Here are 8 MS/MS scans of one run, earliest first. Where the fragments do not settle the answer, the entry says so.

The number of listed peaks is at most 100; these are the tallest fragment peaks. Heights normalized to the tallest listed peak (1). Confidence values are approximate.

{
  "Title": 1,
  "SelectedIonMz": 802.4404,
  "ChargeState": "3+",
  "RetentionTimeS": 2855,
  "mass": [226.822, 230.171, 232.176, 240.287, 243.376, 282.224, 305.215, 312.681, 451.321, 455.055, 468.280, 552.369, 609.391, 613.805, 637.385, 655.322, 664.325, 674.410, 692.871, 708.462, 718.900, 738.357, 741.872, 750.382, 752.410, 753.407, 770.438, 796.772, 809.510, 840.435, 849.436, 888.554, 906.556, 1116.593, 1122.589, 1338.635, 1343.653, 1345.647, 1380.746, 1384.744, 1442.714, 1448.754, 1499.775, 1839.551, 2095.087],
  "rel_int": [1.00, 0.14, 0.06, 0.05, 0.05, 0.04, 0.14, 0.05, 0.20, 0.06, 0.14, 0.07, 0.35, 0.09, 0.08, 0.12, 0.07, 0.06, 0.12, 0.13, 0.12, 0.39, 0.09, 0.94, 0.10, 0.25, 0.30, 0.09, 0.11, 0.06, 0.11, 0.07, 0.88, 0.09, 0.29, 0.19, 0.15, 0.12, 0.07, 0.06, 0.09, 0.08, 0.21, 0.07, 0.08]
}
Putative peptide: [TMTpro]-YSN[Ammonia-loss]GK[TMTpro]NEDPTVGTK[TMTpro]
Certainty: very weak
Other possibilities: [TMTpro]-YSNGK[TMTpro]N[Ammonia-loss]EDPTVGTK[TMTpro] - very weak
The doubt is over which residue is modified.
Fragment matches (top candidate): cleaved tag at 305.215; y1+ at 451.321; b1+ at 468.280; y2+ at 552.369; y3+ at 609.391; b7++ at 692.871; y4+ at 708.462; b8-NH3++ at 741.872; b8++ at 750.382; precursor-NH3+++ at 796.772; y5+ at 809.510; b10-H2O++ at 840.435; b10++ at 849.436; y6-H2O+ at 888.554; y6+ at 906.556; b7+ at 1384.744; b8+ at 1499.775

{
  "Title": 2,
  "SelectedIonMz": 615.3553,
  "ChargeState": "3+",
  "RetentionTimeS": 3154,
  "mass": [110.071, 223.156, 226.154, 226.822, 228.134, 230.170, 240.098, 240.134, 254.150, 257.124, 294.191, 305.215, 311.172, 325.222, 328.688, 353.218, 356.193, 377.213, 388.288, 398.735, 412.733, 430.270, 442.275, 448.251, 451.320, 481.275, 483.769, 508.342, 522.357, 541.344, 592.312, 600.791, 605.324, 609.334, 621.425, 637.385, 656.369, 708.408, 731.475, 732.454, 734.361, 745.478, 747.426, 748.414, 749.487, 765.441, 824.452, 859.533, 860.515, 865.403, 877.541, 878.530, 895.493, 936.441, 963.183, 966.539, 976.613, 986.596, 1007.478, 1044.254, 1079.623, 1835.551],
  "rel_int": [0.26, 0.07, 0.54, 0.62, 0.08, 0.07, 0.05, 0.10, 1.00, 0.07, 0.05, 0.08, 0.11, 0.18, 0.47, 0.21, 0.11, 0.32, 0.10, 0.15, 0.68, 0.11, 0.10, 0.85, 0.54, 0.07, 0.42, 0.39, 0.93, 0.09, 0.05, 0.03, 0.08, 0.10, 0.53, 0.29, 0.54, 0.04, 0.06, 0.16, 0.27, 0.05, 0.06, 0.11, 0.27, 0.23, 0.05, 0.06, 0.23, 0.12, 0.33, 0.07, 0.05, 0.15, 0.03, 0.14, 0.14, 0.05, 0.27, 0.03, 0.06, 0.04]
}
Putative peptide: [TMTpro]-HVDPAAAIQQ[Deamidated]GK[TMTpro]
Certainty: very strong
Mods: a TMTpro tag on the N-terminus, deamidation on Q10 and a TMTpro tag on K12; Share of listed intensity explained: 44%; Order not shown by the fragments: none
Fragment matches: immonium H at 110.071; int PAA at 240.134; cleaved tag at 305.215; int PAAA at 311.172; b3++ at 328.688; b4++ at 377.213; b5++ at 412.733; b1+ at 442.275; b6++ at 448.251; y1+ at 451.320; b7++ at 483.769; y2+ at 508.342; b2+ at 541.344; y3+ at 637.385; b3+ at 656.369; y4-NH3+ at 748.414; y4+ at 765.441; b5+ at 824.452; y5+ at 878.530; b6+ at 895.493; b7+ at 966.539; b8+ at 1079.623

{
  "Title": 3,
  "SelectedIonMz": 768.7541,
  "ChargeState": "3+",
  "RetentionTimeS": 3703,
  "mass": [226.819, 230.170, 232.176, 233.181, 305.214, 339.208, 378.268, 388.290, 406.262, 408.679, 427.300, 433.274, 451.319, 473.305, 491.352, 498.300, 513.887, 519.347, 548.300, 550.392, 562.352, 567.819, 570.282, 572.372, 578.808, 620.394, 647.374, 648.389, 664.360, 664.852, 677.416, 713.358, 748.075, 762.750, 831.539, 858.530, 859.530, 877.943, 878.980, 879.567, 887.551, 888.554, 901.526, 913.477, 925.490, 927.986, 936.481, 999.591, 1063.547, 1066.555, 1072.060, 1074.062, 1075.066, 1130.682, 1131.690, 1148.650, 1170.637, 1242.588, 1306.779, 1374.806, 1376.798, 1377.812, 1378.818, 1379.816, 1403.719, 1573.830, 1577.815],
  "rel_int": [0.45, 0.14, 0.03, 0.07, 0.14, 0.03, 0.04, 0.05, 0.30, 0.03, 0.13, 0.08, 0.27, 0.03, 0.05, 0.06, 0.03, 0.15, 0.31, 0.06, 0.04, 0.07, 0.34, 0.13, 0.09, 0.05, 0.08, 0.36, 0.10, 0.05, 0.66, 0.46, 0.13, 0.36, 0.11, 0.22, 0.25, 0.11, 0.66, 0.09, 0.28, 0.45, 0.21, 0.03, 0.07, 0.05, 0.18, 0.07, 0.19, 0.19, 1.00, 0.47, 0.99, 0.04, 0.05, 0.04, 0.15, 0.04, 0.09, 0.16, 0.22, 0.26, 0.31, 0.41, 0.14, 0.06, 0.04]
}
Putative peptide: [TMTpro]-QDVPSFRPGDTVEVK[TMTpro] with a sodium ion in place of a proton (+21.982 Da) (unlocalised)
Certainty: strong
Fragment matches: cleaved tag at 305.214; b1+ at 433.274; y1+ at 451.319; b2+ at 548.300; y2+ at 550.392; b7++ at 567.819; b3+ at 647.374; precursor-H2O+++ at 762.750; b13++ at 877.943; y13++ at 878.980; y5+ at 901.526; y14-NH3++ at 927.986; y14++ at 936.481; y8+ at 1170.637; b10+ at 1403.719

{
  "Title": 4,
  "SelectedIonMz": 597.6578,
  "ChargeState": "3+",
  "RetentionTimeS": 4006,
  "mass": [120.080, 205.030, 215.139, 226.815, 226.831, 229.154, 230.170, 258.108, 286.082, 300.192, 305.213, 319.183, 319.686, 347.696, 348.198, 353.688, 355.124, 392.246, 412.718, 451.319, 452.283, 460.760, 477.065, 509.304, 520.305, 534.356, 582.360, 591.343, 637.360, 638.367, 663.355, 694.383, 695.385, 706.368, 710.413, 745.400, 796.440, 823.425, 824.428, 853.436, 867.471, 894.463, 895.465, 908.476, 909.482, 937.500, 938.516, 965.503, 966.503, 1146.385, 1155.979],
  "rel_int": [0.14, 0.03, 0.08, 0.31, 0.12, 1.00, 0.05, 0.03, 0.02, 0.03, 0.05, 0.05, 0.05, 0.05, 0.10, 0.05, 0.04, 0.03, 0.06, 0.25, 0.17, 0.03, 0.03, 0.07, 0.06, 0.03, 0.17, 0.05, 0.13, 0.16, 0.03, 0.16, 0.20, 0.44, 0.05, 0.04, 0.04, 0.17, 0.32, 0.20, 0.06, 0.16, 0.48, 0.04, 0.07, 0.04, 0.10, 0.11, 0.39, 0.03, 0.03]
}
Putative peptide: [TMTpro]-SQADFIN[Deamidated]GAMK[TMTpro]
Certainty: strong
Mods: a TMTpro tag on the N-terminus, deamidation on N7 and a TMTpro tag on K11; Share of listed intensity explained: 22%; Order not shown by the fragments: I6-N7, G8-A9
Fragment matches: immonium F at 120.080; cleaved tag at 305.213; b1+ at 392.246; y1+ at 451.319; b2+ at 520.305; y2+ at 582.360; b3+ at 591.343; b4+ at 706.368; y4+ at 710.413; b5+ at 853.436

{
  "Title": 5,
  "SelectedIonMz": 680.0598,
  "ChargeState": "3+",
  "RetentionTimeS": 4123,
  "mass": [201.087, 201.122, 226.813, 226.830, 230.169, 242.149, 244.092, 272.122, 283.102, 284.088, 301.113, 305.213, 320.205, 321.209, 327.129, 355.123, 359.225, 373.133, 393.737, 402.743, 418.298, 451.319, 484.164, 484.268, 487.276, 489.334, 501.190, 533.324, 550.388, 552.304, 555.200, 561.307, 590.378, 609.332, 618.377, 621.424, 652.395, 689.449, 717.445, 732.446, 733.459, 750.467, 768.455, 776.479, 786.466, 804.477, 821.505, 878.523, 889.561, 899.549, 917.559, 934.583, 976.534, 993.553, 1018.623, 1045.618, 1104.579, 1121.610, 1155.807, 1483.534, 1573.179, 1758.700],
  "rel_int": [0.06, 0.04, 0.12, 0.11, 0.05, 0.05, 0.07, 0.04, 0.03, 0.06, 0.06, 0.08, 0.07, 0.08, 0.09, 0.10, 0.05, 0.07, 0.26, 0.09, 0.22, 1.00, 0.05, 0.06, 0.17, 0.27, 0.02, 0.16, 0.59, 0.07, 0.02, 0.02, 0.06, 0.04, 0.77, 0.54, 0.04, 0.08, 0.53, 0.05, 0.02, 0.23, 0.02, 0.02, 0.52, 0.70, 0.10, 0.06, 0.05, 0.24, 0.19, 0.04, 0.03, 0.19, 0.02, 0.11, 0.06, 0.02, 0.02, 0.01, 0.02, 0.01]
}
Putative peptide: [TMTpro]-LAEVSLQN[Deamidated]GAEAVK[TMTpro]
Certainty: strong
Mods: a TMTpro tag on the N-terminus, deamidation on N8 and a TMTpro tag on K14; Share of listed intensity explained: 80%; Order not shown by the fragments: none
Fragment matches: int AE at 201.087; int SL at 201.122; int LQ at 242.149; int QN[Deamidated] at 244.092; int AEA at 272.122; int QN[Deamidated]G at 301.113; cleaved tag at 305.213; int N[Deamidated]GAE at 373.133; y5-NH3++ at 402.743; b1+ at 418.298; y1+ at 451.319; b2+ at 489.334; y2+ at 550.388; y8-H2O++ at 552.304; y8++ at 561.307; a3+ at 590.378; y9-NH3++ at 609.332; b3+ at 618.377; y3+ at 621.424; a4+ at 689.449; b4+ at 717.445; y4+ at 750.467; a5+ at 776.479; b5-H2O+ at 786.466; b5+ at 804.477; y5+ at 821.505; y6+ at 878.523; a6+ at 889.561; b6-H2O+ at 899.549; b6+ at 917.559; y7+ at 993.553; b7+ at 1045.618; y8-NH3+ at 1104.579; y8+ at 1121.610

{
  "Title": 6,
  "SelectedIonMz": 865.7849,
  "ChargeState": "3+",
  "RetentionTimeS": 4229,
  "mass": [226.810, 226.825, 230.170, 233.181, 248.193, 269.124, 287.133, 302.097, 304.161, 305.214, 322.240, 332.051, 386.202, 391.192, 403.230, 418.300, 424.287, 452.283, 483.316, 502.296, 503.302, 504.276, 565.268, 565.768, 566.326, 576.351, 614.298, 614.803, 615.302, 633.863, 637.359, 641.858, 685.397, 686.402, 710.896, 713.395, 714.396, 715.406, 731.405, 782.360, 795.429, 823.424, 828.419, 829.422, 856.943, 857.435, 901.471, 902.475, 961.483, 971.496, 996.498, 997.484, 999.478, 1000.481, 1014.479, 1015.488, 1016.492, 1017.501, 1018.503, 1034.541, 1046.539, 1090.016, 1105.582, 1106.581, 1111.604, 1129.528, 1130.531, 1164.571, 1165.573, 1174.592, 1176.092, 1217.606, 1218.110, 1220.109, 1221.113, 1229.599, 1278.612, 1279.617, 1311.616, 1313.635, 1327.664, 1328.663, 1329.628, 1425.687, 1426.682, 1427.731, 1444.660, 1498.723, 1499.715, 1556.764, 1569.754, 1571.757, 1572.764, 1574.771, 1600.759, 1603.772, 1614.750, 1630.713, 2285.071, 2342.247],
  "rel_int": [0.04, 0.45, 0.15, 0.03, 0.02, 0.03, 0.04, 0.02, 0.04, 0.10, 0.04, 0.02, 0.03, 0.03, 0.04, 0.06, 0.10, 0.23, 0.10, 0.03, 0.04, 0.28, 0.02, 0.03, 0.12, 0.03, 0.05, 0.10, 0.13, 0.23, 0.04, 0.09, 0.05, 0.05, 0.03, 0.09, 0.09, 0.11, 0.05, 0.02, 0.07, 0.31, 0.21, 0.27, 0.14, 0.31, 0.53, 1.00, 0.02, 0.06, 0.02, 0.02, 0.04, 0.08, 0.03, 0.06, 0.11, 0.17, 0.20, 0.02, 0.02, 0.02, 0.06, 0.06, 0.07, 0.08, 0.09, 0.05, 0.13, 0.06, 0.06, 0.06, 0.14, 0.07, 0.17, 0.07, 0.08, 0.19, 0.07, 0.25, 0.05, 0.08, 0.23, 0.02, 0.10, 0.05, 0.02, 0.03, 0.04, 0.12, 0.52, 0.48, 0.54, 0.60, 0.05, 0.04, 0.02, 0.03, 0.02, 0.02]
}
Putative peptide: [TMTpro]-LK[TMTpro]DGEDP[Oxidation]GYTLYDLSER
Certainty: very weak
Fragment matches: y2-NH3+ at 287.133; y2+ at 304.161; cleaved tag at 305.214; y3+ at 391.192; b1+ at 418.300; b3++ at 483.316; y4+ at 504.276; b5++ at 576.351; b6++ at 633.863; y6+ at 782.360; y8+ at 996.498; b13++ at 1046.539; y11-H2O+ at 1311.616; y11+ at 1329.628; y12+ at 1444.660; y14+ at 1630.713

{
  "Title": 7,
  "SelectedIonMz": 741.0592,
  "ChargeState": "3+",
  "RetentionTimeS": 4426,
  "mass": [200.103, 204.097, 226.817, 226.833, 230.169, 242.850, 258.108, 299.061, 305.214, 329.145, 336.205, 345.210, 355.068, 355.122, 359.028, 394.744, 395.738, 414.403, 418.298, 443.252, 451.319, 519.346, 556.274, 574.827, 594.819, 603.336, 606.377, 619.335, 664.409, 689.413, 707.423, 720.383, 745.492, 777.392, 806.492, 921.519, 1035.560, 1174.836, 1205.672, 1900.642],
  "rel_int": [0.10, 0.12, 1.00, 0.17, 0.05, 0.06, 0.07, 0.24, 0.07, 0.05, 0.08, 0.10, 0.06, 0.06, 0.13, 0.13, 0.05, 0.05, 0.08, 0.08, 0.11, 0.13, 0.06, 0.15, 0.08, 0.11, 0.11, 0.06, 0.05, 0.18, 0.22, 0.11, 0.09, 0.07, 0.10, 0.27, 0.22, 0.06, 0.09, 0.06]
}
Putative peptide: [TMTpro]-LTSTVDNLGVAQENLSAAN
Certainty: very strong
Mods: a TMTpro tag on the N-terminus; Share of listed intensity explained: 34%; Termini: one end was not made by the enzyme; Order not shown by the fragments: L8-G9, V10-A17, A18-N19
Fragment matches: y2+ at 204.097; y3-NH3+ at 258.108; cleaved tag at 305.214; int VDN at 329.145; b1+ at 418.298; b2+ at 519.346; b3+ at 606.377; b4-H2O+ at 689.413; b4+ at 707.423; b5+ at 806.492; b6+ at 921.519; b7+ at 1035.560; b9+ at 1205.672

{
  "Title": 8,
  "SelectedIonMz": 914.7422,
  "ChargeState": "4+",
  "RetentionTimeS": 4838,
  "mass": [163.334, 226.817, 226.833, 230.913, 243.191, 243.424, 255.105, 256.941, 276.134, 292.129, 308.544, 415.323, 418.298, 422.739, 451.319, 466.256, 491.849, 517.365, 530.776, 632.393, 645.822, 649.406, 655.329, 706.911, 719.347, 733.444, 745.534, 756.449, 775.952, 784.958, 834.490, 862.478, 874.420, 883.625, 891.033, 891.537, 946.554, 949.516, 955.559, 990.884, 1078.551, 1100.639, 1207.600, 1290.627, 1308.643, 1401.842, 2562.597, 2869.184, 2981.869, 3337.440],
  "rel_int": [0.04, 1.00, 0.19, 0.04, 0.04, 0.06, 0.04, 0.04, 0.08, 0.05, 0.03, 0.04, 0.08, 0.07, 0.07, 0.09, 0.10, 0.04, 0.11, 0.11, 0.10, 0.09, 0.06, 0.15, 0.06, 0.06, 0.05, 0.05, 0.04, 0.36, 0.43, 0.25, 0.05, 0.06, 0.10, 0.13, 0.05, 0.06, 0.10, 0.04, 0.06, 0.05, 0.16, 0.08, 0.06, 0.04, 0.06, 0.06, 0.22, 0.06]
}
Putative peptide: [TMTpro]-IVDTESEETFQYQ[Deamidated]IVGVDEADVK[TMTpro]K[TMTpro]
Certainty: weak
Other possibilities: [TMTpro]-IVDTESEETFQYQIVGVDEADVK[TMTpro]K[TMTpro] at M+1 - very weak; [TMTpro]-IVDTESEETFQ[Deamidated]YQIVGVDEADVK[TMTpro]K[TMTpro] - very weak
The 1 Da shift has two readings: isotope or deamidation.
Fragment matches (top candidate): int FQ at 276.134; int QY at 292.129; b1+ at 418.298; y1+ at 451.319; y3++ at 491.849; b2+ at 517.365; b3+ at 632.393; y6++ at 649.406; y7++ at 706.911; b4+ at 733.444; y8++ at 756.449; y9-H2O++ at 775.952; y9++ at 784.958; y10++ at 834.490; b5+ at 862.478; y2+ at 883.625; y11++ at 891.033; y11++ isotope at 891.537; y12-H2O++ at 946.554; b6+ at 949.516; y12++ at 955.559; b7+ at 1078.551; b8+ at 1207.600; b9-H2O+ at 1290.627; b9+ at 1308.643

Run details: enzyme=trypsin. Acquisition instrument: Orbitrap Fusion Lumos.